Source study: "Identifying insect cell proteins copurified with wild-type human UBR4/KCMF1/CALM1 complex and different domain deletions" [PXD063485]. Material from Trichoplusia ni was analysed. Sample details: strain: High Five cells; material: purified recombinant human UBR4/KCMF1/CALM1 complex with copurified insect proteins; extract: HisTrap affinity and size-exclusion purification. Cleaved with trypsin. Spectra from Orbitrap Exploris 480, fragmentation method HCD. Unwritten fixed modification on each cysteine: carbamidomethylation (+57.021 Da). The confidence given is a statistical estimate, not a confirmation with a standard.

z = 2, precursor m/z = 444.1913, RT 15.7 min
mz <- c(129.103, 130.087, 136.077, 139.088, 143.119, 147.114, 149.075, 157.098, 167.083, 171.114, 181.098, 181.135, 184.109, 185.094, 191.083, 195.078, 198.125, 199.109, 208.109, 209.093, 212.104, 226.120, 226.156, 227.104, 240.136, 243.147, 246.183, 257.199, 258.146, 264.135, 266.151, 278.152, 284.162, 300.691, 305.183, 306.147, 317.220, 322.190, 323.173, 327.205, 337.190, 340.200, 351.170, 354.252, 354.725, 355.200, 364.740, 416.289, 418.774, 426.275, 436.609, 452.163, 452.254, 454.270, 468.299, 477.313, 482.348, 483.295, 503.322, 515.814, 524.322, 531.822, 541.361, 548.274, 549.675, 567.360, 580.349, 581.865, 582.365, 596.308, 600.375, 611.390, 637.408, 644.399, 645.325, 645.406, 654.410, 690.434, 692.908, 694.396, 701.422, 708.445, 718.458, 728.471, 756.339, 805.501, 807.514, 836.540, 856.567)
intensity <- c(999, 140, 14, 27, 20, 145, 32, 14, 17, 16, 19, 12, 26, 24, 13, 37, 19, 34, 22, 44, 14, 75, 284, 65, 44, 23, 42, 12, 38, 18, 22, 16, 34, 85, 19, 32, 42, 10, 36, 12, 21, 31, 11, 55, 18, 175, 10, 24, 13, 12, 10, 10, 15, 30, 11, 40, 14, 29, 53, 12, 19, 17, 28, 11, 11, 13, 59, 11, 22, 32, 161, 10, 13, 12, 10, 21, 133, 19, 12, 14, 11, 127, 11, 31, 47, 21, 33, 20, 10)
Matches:
* MCYQSAK - probable, 90%
PTMs: only the fixed ones
Formula: C36H58N10O12S2
Mass error: +0.4 ppm
Intensity explained: 34%
Species: Trichoplusia ni
Measured neutral mass: 886.368 Da
Peak identities: 129.103: y(1)-H2O, 130.087: y(1)-NH3, 136.077: immonium Y, 147.114: y(1), 305.183: y(3), 596.308: y(5), 756.339: y(6)